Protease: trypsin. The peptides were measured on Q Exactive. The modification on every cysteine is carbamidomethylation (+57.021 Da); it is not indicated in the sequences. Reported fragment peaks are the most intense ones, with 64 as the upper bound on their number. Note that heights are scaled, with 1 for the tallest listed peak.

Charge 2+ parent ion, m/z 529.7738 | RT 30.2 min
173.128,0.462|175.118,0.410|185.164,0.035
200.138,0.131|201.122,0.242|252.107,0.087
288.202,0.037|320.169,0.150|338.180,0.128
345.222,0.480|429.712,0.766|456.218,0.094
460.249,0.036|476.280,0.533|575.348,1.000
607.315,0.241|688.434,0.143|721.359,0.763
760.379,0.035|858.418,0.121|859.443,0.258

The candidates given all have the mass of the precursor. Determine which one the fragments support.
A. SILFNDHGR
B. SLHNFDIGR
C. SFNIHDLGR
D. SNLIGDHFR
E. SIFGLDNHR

SLHNFDIGR, candidate B.

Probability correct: 99%
Ion assignments: 173.13 (a2) | 175.12 (y1) | 201.12 (b2) | 252.11 (HN internal) | 320.17 (b3-H2O) | 338.18 (b3) | 345.22 (y3) | 429.71 (y7²⁺) | 460.25 (y4) | 607.32 (y5) | 721.36 (y6) | 858.42 (y7)